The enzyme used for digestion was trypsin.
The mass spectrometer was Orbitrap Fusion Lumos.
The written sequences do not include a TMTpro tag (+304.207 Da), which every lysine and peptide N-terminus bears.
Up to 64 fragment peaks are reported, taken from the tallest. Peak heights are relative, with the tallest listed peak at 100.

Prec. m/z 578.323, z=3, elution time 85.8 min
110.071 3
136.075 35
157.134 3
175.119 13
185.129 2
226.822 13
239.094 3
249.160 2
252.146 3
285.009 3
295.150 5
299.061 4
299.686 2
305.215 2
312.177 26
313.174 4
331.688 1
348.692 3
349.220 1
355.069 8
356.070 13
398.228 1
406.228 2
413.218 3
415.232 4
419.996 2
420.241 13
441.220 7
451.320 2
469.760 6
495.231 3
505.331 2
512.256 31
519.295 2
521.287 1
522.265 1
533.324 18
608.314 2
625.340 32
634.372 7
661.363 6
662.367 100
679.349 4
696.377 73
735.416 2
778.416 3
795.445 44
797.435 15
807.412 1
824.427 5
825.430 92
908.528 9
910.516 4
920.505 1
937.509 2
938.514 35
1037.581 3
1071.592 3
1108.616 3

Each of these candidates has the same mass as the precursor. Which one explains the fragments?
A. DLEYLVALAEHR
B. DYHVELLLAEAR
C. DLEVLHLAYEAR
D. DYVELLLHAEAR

A - DLEYLVALAEHR. A count of matched b and y ions gives 19 for A, 2 for B, 5 for C and 5 for D.

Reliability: 0.99
Peak annotations: 110.071 = imm H, 136.075 = imm Y, 157.134 = AL-CO internal, 175.119 = y1+, 185.129 = AL internal, 295.150 = y2-NH3+, 305.215 = cleaved tag, 312.177 = y2+, 313.174 = y5++, 348.692 = y6++, 398.228 = y7++, 420.241 = b1+, 441.220 = y3+, 495.231 = y4-NH3+, 505.331 = a2+, 512.256 = y4+, 533.324 = b2+, 608.314 = y5-NH3+, 625.340 = y5+, 634.372 = a3+, 662.367 = b3+, 679.349 = y6-NH3+, 696.377 = y6+, 778.416 = y7-NH3+, 795.445 = y7+, 797.435 = a4+, 807.412 = b4-H2O+, 825.430 = b4+, 908.528 = y8+, 910.516 = a5+, 920.505 = b5-H2O+, 938.514 = b5+, 1037.581 = b6+, 1071.592 = y9+, 1108.616 = b7+